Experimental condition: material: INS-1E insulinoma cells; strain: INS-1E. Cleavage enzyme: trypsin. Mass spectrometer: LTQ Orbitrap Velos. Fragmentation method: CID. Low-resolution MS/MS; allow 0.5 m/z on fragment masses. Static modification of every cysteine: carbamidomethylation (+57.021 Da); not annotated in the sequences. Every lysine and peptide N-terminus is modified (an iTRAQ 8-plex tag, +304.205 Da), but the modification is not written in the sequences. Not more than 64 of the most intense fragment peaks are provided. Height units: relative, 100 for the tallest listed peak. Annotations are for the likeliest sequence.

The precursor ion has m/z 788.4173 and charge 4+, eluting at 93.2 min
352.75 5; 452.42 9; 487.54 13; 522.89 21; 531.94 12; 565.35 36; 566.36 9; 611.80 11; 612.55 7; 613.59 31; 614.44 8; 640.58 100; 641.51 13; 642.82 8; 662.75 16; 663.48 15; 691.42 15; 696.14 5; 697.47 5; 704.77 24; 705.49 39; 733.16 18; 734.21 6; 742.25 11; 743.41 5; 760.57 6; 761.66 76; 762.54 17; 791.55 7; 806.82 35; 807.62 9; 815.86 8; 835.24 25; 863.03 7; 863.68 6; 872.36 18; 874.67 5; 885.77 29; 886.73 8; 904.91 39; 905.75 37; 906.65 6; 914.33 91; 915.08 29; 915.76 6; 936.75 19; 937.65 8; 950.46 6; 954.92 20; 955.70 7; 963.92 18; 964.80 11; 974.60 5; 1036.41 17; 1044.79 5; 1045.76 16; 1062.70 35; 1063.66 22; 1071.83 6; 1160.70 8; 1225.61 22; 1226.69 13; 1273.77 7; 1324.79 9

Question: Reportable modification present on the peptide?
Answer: Nope.

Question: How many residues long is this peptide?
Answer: Residues: 22.

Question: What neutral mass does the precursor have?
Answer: The calculation (m/z − 1.00728) × 4 returns 3149.640 Da.

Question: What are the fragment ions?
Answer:
y3++: 352.75
y8++: 640.58
y10++: 761.66
y11++: 835.24
y12++: 885.77
y13++: 914.33
y14++: 963.92
y14+++: 642.82
b1: 452.42
b2: 565.35
b4: 791.55
b8: 1225.61
b8++: 613.59
b9: 1324.79
b11++: 742.25
b12++: 815.86
b13++: 872.36
b14++: 936.75
y16-H2O++: 1071.83
b11-H2O++: 733.16
b12-H2O++: 806.82
y6++ or b7++: 531.94
y3 or y9++: 704.77
y6 or b7: 1062.70
b2 M+1: 566.36
b8 M+1: 1226.69

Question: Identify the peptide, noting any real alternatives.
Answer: FIPEISAYVGTFLEGCQDDPKR
Reliability: 0.99

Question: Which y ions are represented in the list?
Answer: y3, y8, y10, y11, y12, y13 and y14.

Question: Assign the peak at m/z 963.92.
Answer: The ion y14++ accounts for m/z 963.92: the last 14 residues (VGTFLEGCQDDPKR), charge 2+.

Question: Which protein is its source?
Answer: Myb-binding protein 1A (Mybbp1a, O35821, Rattus norvegicus), residues 346 to 367.